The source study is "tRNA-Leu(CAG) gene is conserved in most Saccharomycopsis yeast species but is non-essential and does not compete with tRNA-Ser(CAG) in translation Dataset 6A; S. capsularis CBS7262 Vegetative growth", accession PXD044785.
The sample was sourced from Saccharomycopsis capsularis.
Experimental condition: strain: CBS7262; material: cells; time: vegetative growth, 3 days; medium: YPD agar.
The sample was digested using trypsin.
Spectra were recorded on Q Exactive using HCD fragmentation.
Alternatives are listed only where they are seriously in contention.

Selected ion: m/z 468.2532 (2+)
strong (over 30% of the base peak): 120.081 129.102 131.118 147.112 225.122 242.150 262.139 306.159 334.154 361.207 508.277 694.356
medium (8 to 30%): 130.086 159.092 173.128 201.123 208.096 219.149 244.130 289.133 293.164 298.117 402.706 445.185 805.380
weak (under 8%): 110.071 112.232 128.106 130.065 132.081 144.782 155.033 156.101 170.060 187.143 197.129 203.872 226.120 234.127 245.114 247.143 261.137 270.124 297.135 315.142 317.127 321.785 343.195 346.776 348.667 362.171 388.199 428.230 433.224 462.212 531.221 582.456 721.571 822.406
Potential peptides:
1. LQWFVDK, near certain, 99%
Modified residues: none; Formula: C46H66N10O11; Monoisotopic mass: 934.4913 Da; Matched intensity: 65%; Backbone bonds with an ion: 6 of 6; Protein match: glutamate--tRNA ligase (DASC09_063410, A0AAV5QWR7); Observed mass: 934.492 Da; Order taken from the database: none
Peak labels: {"147.11": "y1", "262.14": "y2", "361.21": "y3", "508.28": "y4", "694.36": "y5", "822.41": "y6", "242.15": "b2", "428.23": "b3", "129.10": "y1-H2O", "130.09": "y1-NH3", "244.13": "y2-H2O", "245.11": "y2-NH3", "343.20": "y3-H2O", "805.38": "y6-NH3", "402.71": "y6-H2O²⁺", "225.12": "b2-NH3", "219.15": "internal FV-CO", "247.14": "internal FV", "306.16": "internal WF-CO", "315.14": "internal QW", "334.15": "internal WF", "362.17": "internal FVD", "433.22": "internal WFV", "462.21": "internal QWF", "120.08": "imm F", "159.09": "imm W"}